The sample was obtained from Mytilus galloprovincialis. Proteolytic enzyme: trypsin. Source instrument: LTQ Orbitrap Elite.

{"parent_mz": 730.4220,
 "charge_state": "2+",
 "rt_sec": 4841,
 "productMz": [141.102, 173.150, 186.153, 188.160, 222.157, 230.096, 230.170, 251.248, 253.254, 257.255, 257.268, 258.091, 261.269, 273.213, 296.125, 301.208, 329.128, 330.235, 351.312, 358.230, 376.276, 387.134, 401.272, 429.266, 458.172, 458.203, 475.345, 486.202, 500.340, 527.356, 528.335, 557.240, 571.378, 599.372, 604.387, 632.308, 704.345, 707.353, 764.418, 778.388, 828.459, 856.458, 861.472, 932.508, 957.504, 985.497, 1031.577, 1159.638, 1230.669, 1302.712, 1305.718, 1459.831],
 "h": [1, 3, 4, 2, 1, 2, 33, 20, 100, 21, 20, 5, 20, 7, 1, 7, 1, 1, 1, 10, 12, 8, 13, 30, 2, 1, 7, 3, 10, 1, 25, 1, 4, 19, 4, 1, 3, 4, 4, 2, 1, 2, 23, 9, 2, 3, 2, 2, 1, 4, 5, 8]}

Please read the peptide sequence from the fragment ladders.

Neutral mass 1458.829 Da (precursor m/z 730.4220, 2+).

y fragments, read from the C-terminus, starting with one water and one proton (19.018):
y1 376.276: +357.258 = K(+229.16)
y2 475.345: +99.069 = V
y3 604.387: +129.042 = E
y4 764.418: +160.031 = C(+57.02)
y5 861.472: +97.054 = P
y6 932.508: +71.036 = A
y7 1031.577: +99.069 = V
y? 1159.638: +128.061 = a mass that would fit Q, or A + G
MH+ minus the last y ion: 300.20 = A with the terminal +229.16

Series: b; read from: N-terminus; start: a proton (1.007):
b1 301.208: +300.201 = A with the terminal +229.16
b2 358.230: +57.022 = G
b3 429.266: +71.036 = A
b4 528.335: +99.069 = V
b5 599.372: +71.037 = A
b7 856.458: +257.086 = a mass that would fit C(+57.02) + P, or E + Q
b8 985.497: +129.039 = E
From the final b ion to the full peptide (MH+, water subtracted): 456.33 = a mass that would fit K(+229.16) + V

Matched peptide: (+229.16)-AGAVAPC(+57.02)EVK(+229.16). Calculated mass: 1458.827 Da.

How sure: high, 99%
What each peak is: y1+ at 376.276, y2+ at 475.345, y3+ at 604.387, y4+ at 764.418, y5+ at 861.472, y6+ at 932.508, y7+ at 1031.577, y9+ at 1159.638, b1+ at 301.208, b2+ at 358.230, b3+ at 429.266, b4+ at 528.335, b5+ at 599.372, b7+ at 856.458, b8+ at 985.497, a1+ at 273.213, a2+ at 330.235, a3+ at 401.272, a4+ at 500.340, a5+ at 571.378, a7+ at 828.459, a8+ at 957.504, parent+ at 1459.831, int(APC(+57.02)) at 329.128, int(PC(+57.02)E) at 387.134, int(APC(+57.02)E) at 458.172, int(PC(+57.02)EV) at 486.202, tag ion at 230.170